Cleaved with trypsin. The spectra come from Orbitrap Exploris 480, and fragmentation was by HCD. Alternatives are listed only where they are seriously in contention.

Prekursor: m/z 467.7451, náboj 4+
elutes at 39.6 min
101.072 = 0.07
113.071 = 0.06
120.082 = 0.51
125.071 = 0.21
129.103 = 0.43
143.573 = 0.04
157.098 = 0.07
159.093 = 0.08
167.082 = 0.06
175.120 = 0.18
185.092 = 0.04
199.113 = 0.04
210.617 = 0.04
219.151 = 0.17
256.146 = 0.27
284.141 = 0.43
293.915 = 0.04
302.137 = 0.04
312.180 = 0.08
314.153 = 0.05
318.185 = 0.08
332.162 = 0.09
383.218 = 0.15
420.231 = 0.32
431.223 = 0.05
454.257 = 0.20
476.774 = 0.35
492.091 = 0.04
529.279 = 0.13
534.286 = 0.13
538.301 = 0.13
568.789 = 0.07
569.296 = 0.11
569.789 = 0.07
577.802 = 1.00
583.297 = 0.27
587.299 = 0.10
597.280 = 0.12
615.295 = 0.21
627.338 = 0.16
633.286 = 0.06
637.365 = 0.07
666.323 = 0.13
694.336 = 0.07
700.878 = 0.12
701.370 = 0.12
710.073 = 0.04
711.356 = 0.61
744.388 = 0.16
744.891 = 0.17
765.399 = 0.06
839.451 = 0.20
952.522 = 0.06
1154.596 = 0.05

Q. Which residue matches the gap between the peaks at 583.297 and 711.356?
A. The gap is 128.059, which matches glutamine (Q), residue mass 128.059.

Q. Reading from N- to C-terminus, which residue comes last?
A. It is arginine (R).

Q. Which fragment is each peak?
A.
- 175.12: y1
- 312.18: y2
- 383.22: y3
- 454.26: y4
- 583.30: y5
- 711.36: y6
- 839.45: y7
- 420.23: y7++
- 476.77: y8++
- 318.19: y8+++
- 534.29: y9++
- 1154.60: y10
- 577.80: y10++
- 627.34: y11++
- 700.88: y12++
- 744.39: y13++
- 284.14: b2
- 615.30: b5
- 694.34: y6-NH3
- 569.30: y10-NH3++
- 597.28: b5-H2O
- 256.15: a2
- 587.30: a5
- 157.10: int PS-CO
- 167.08: int PS-H2O
- 185.09: int PS
- 302.14: int VSD
- 314.15: int PSF-H2O
- 332.16: int PSF
- 101.07: Imm-Q
- 120.08: Imm-F
- 159.09: Imm-W
- 744.89: y13++ iso1

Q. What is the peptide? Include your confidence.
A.
* PWPSFVSDIKQEAAHR [99%]

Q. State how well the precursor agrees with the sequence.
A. Calculated m/z 467.7417 implies an error of +7.3 ppm.

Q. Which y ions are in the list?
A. y1, y2, y3, y4, y5, y6, y7, y8, y9, y10, y11, y12 and y13.

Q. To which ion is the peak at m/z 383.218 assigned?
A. m/z 383.218 is assigned as y3, that is, the last 3 residues (AHR), charge 1+.

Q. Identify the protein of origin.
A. Dissimilatory-type sulfite reductase subunit alpha (dsrA, A0A4P6I528, Solidesulfovibrio carbinolicus), residues 16 to 31.